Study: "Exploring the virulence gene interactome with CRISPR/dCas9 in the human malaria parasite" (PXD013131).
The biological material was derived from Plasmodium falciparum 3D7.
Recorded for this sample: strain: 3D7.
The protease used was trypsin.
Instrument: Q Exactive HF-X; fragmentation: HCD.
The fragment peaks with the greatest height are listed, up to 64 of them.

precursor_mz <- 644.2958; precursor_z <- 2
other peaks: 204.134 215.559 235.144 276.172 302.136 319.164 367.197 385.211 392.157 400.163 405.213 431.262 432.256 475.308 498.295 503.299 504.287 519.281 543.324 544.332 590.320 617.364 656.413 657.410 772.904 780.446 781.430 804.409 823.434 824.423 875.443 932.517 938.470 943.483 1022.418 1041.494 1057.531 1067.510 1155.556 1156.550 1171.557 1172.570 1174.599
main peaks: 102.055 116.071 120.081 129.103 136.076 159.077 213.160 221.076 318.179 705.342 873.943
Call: KFNISSFNEDS (prob. 0.99)
Theoretical neutral mass: 1286.5779 Da; Explained intensity: 19%; Cleavages seen: 6 of 10; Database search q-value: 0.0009; Protein match: THUMP domain-containing protein (PF3D7_1249100, Q8I4U3); Location: 382-392; Organism: Plasmodium falciparum; Neutral mass: 1286.577 Da; Stretches of unproven order: K1-F2, N3-I4, S6-F7, D10-S11
Ion assignments:
  221.08 y2+
  276.17 b2+
  503.30 b4+
  590.32 b5+
  824.42 b7+
  938.47 b8+
  1067.51 b9+
  102.06 Imm-E
  120.08 Imm-F
Further peaks fit a co-eluting peptide: FKEVLYYNNP/2 at m/z 643.82, with y1+ 116.07, b3+ 405.21, b5+ 617.36, b7+ 943.48, b8+ 1057.53